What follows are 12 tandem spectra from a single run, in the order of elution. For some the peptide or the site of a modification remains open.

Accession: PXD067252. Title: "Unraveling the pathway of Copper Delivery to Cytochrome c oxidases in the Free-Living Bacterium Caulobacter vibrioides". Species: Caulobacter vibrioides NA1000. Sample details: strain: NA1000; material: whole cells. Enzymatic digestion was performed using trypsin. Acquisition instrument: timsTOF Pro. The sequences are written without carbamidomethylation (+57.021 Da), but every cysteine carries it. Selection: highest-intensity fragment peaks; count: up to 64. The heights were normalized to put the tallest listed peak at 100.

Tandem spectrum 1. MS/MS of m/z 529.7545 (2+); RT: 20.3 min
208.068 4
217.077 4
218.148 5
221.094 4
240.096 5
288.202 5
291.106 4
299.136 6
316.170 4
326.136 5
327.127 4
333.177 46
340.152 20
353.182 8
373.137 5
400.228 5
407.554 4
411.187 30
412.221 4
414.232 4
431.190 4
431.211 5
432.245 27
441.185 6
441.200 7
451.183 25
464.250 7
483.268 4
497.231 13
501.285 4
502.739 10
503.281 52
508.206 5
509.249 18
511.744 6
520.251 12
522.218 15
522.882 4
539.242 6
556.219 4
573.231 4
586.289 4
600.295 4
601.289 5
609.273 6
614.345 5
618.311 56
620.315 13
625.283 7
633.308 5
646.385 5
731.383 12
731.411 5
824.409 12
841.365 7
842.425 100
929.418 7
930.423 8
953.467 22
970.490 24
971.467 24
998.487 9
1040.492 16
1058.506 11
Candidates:
1) SEQ[-17.0265]LDAVDAK 0.75
Ion assignments:
mz,ion
218.148,y2
333.177,y3
432.245,y4
503.281,y5
618.311,y6
731.383,y7
842.425,y8
971.467,y9
441.200,b4
556.219,b5
841.365,b8
414.232,y4-H2O
600.295,y6-H2O
601.289,y6-NH3
824.409,y8-H2O
953.467,y9-H2O
1058.506,precursor
340.152,int Q[-17.0265]LD
411.187,int Q[-17.0265]LDA

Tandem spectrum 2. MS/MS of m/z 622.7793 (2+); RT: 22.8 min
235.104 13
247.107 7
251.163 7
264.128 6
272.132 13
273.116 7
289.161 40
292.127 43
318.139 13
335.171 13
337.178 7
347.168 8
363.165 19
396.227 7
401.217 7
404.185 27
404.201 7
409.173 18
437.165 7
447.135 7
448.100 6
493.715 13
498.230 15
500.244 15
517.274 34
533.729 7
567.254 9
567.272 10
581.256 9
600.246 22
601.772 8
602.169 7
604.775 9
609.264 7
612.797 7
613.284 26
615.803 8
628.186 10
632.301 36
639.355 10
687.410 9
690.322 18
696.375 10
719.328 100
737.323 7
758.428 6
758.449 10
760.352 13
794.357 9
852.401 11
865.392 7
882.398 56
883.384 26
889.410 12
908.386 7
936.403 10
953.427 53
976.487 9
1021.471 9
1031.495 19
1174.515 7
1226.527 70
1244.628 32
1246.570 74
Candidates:
1) AGYAYSDIN[+0.9840]NR 0.95
Ion assignments:
mz,ion
289.161,y2
404.185,y3
517.274,y4
632.301,y5
719.328,y6
882.398,y7
953.427,y8
292.127,b3
363.165,b4
272.132,y2-NH3
500.244,y4-NH3
936.403,y8-NH3
335.171,a4
437.165,int AYSD

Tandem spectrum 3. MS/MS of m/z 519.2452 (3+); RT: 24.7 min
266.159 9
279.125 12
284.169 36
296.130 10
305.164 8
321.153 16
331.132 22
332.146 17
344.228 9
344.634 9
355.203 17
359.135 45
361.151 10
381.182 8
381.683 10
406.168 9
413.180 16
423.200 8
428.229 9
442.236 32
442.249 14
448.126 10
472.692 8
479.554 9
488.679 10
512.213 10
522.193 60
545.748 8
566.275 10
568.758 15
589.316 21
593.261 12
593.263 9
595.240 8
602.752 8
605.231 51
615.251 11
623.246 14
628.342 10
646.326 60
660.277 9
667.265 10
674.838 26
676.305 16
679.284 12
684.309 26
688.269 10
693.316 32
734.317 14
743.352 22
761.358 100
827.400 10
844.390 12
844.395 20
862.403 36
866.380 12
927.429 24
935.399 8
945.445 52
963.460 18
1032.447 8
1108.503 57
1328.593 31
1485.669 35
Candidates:
1) VAGGYYT[-18.0106]TDGFSAHK 0.85
Ion assignments:
mz,ion
284.169,y2
355.203,y3
442.236,y4
589.316,y5
646.326,y6
761.358,y7
381.182,y7++
862.403,y8
945.445,y9
1108.503,y10
1328.593,y12
693.316,y13++
266.159,y2-H2O
743.352,y7-H2O
844.395,y8-H2O
423.200,y8-NH3++
927.429,y9-H2O
545.748,y10-H2O++
684.309,y13-H2O++
593.263,b6-H2O
676.305,b7-H2O

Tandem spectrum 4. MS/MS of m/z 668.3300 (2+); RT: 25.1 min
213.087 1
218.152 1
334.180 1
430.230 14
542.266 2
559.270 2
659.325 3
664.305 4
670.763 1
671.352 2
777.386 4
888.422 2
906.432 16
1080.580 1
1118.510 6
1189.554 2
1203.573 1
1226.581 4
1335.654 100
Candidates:
1) HSGALS[-18.0106]ELEPDAK 0.40
2) HS[-18.0106]GALSELEPDAK 0.25
3) HSGALSE[-18.0106]LEPDAK 0.25
Ion assignments under the best match:
mz,ion
218.152,y2
430.230,y4
559.270,y5
664.305,b7
777.386,b8
906.432,b9
1118.510,b11
1189.554,b12
888.422,b9-H2O
659.325,precursor-H2O++
1335.654,precursor

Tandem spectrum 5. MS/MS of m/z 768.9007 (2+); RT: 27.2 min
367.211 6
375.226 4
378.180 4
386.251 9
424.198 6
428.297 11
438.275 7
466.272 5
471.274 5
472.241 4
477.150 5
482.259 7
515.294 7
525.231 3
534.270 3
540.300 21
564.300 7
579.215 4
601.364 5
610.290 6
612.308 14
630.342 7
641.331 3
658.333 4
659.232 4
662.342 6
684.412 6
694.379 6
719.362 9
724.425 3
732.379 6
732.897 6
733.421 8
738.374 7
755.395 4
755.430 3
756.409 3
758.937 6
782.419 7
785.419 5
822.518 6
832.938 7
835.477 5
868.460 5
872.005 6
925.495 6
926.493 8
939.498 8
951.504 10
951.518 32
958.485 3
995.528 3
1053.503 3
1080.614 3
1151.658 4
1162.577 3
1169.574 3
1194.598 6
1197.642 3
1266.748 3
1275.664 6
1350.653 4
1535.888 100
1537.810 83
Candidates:
1) SVRPGN[+0.9840]GLPPADLDK 0.70
Ion assignments:
mz,ion
375.226,y3
658.333,y6
755.395,y7
925.495,y9
1194.598,y12
612.308,b6
782.419,b8
1162.577,b12
1275.664,b13
472.241,y4-H2O
738.374,y7-NH3

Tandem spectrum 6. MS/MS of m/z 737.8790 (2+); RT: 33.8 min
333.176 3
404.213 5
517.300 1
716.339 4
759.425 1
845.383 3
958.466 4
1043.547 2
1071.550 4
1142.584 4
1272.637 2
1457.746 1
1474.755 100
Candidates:
1) VVMRDDEIIAEGK 0.90
Ion assignments:
mz,ion
333.176,y3
404.213,y4
517.300,y5
759.425,y7
716.339,b6
845.383,b7
958.466,b8
1071.550,b9
1142.584,b10
1043.547,a9
1474.755,precursor

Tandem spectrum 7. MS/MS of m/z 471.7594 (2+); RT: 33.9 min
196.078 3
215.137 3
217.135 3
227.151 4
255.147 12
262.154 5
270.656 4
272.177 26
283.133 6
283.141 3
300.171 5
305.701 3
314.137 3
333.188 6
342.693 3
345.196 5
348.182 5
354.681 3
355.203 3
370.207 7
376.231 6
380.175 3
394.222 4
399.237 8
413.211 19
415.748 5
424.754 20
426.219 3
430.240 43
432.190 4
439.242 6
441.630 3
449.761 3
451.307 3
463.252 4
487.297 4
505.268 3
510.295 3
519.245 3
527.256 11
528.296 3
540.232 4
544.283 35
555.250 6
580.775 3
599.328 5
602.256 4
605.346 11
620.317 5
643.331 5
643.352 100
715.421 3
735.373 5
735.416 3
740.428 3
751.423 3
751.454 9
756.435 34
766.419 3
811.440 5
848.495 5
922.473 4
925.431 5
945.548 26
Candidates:
1) WLVNPTGR 0.99
Ion assignments:
mz,ion
333.188,y3
430.240,y4
544.283,y5
643.352,y6
756.435,y7
300.171,b2
399.237,b3
413.211,y4-NH3
527.256,y5-NH3
370.207,y7-NH3++
272.177,a2
463.252,precursor-NH3++

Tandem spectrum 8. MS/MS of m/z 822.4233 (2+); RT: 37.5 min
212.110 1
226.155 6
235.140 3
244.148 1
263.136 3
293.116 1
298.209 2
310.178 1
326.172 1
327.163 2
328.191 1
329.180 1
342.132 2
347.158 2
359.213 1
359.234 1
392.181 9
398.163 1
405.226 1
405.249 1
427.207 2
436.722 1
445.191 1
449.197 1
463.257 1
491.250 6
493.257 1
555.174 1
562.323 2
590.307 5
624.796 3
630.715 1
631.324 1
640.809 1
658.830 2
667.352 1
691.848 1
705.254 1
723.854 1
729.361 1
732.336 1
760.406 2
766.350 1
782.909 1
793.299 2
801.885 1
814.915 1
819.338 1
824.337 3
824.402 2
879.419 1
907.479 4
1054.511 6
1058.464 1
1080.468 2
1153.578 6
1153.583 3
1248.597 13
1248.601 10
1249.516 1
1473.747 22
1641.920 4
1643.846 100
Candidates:
1) VYEVVGDT[-18.0106]PDLDIAR 0.15
2) VYEVVGDTPDLD[-18.0106]IAR 0.10
3) VYEVVGDTPD[-18.0106]LDIAR 0.05
4) VYEVVGD[-18.0106]TPDLDIAR 0.05
Ion assignments under the best match:
mz,ion
359.234,y3
1054.511,y10
1153.583,y11
263.136,b2
392.181,b3
491.250,b4
590.307,b5
235.140,a2
562.323,a5

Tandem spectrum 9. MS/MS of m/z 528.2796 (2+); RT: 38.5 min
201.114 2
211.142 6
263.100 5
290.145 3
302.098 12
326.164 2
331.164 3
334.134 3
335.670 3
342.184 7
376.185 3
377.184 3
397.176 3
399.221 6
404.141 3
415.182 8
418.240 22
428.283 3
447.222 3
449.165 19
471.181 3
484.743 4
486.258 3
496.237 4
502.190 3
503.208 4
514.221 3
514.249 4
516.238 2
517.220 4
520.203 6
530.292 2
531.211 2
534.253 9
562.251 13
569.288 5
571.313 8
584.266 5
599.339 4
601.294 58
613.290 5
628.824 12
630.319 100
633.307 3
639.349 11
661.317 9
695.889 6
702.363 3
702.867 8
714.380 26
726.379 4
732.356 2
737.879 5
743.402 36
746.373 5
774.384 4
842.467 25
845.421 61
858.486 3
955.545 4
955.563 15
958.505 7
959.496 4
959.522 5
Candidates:
1) PIMLPEEAR 0.98
Ion assignments:
mz,ion
601.294,y5
714.380,y6
845.421,y7
958.505,y8
211.142,b2
342.184,b3
584.266,y5-NH3

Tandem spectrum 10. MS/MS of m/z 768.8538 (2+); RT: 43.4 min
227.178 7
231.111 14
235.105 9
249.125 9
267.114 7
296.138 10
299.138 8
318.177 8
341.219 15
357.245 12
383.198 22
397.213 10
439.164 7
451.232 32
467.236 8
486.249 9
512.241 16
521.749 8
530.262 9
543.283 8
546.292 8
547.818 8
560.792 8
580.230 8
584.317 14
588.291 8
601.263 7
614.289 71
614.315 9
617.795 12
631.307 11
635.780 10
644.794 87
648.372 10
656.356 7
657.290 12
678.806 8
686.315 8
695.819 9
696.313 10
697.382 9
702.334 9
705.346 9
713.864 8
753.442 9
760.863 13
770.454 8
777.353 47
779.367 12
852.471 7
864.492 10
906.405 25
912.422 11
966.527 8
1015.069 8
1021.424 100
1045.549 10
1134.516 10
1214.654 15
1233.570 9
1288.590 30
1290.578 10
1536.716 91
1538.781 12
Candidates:
1) FTGPIDEYYEFR 0.99
Ion assignments:
mz,ion
451.232,y3
614.289,y4
777.353,y5
906.405,y6
1021.424,y7
1134.516,y8
1288.590,y10
644.794,y10++
249.125,b2
631.307,b6
635.780,y10-H2O++
686.315,y11-H2O++
231.111,b2-H2O

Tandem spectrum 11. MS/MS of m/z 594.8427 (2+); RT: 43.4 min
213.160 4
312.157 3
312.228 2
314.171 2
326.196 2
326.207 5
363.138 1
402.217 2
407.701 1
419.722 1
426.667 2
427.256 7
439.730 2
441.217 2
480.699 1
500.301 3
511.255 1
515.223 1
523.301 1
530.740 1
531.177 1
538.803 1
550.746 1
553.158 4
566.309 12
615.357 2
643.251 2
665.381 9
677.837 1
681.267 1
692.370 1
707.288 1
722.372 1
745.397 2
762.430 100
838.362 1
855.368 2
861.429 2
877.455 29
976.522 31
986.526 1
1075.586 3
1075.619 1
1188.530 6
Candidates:
1) LVVDPVFRPF 0.99
Ion assignments:
mz,ion
566.309,y4
665.381,y5
762.430,y6
877.455,y7
976.522,y8
1075.586,y9
213.160,b2
312.228,b3
427.256,b4
402.217,y3-NH3
745.397,y6-NH3
312.157,int VDP
314.171,int VVD
500.301,int PVFR

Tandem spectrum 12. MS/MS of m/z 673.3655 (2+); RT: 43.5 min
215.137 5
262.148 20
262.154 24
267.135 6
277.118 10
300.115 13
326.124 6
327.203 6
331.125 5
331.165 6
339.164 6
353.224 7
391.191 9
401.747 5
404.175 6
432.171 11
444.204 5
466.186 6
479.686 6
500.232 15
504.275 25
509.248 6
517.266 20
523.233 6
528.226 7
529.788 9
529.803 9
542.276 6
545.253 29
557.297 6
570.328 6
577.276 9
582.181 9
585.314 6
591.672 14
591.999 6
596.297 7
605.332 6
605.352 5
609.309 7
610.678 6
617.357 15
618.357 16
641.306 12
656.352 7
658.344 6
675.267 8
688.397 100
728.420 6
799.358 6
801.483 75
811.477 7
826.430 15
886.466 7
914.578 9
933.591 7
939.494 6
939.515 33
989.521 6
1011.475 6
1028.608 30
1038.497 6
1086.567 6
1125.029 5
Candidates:
1) TSENLIALLESR 0.99
Ion assignments:
mz,ion
262.148,y2
391.191,y3
504.275,y4
617.357,y5
688.397,y6
801.483,y7
914.578,y8
1028.608,y9
432.171,b4
545.253,b5
658.344,b6
570.328,y10-H2O++
300.115,b3-H2O
528.226,b5-NH3
641.306,b6-NH3
404.175,a4
331.125,int SEN